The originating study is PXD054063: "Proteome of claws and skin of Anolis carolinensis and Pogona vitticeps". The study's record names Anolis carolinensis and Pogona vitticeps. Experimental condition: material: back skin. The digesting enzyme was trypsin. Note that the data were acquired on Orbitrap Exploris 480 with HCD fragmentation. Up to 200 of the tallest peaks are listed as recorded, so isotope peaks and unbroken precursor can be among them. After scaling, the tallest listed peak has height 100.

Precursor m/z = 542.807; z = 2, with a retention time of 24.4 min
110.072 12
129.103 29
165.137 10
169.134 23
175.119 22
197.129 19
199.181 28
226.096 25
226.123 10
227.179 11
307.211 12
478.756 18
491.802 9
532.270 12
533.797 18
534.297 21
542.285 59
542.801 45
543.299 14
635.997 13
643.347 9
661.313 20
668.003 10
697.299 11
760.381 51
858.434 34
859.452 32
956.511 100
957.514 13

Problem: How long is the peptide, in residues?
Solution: It contains 9 residues.

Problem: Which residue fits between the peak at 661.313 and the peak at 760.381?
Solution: Delta = 99.068; match: valine (V) (residue mass 99.068).

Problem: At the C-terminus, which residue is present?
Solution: R, that is, arginine.

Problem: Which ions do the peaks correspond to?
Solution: 175.119 -> y1 +R, 532.270 -> y4 +EVE, 661.313 -> y5 +E, 760.381 -> y6 +V, 859.452 -> y7 +V, 956.511 -> y8 +P, 478.756 -> y8(2+), 307.211 -> b3-H2O, 533.797 -> precursor-H2O(2+), 534.297 -> precursor-NH3(2+), 542.801 -> precursor(2+), 169.134 -> internal PV-CO, 197.129 -> internal PV, 543.299 -> precursor(2+) isotope, 957.514 -> y8 isotope

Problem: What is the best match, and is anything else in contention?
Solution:
1) KPVVEEVER	0.99

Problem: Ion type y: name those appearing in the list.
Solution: y1, y4, y5, y6, y7 and y8.

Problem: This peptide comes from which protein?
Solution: Titin (TTN, A0ABM5EUM0, Pogona vitticeps), residues 10304 to 10312.

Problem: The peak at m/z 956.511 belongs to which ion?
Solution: The ion observed at m/z 956.511 is y8. It represents the last 8 residues (PVVEEVER), charge 1+.